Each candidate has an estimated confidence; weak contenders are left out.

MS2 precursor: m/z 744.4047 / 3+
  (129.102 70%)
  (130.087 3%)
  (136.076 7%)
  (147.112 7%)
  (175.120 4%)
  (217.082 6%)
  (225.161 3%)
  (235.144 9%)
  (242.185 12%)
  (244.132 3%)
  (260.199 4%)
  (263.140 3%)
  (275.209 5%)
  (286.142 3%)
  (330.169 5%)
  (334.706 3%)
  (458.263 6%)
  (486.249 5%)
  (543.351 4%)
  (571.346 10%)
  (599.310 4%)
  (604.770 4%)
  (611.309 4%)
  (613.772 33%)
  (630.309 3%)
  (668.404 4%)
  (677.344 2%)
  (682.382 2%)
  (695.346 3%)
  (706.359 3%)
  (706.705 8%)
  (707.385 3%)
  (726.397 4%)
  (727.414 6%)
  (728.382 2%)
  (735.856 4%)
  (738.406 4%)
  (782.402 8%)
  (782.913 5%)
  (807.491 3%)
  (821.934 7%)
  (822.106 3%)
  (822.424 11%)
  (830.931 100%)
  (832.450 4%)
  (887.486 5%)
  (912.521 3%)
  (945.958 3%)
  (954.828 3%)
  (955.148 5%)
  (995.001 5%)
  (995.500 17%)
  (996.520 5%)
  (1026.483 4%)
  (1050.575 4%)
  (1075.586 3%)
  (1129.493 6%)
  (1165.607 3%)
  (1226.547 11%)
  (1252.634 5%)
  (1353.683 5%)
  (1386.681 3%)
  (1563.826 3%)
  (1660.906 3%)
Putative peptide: LKSEIPPLTSDNEQQYLKK, very strong, 99%
Calculated mass: 2230.1845 Da; Precursor mass error: +3.5 ppm; Bond coverage: 11 of 18; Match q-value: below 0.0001; Residues whose order the peaks leave open: L1-K2, S3-E4, P7-L8, N12-E13, Q14-L17
Assigned peaks: {"y1-H2O": 129.102, "y1-NH3": 130.087, "imm(Y)": 136.076, "y1": 147.112, "internal SE": 217.082, "b2-NH3": 225.161, "b2": 242.185, "y2": 275.209, "internal SEI": 330.169, "b6²⁺": 334.706, "b4": 458.263, "b5": 571.346, "internal PPLTSD": 611.309, "b6": 668.404, "y11²⁺": 677.344, "parent-H2O³⁺": 738.406, "y13²⁺": 782.402, "y6": 807.491, "y14-H2O²⁺": 821.934, "y14-NH3²⁺": 822.424, "y14²⁺": 830.931, "y15²⁺": 887.486, "y17²⁺": 995.500, "y8": 1050.575, "y9": 1165.607, "y10": 1252.634, "y11": 1353.683, "y13": 1563.826}

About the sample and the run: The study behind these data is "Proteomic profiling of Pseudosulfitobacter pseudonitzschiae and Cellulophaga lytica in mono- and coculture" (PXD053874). The study's record names Cellulophaga lytica and Pseudosulfitobacter pseudonitzschiae. Sample details: material: cells from agar colonies; medium: RMAR agar (1.2% agar). The protein sample was treated with trypsin for digestion. Instrument used: Orbitrap Exploris 480. Fragmentation used: HCD.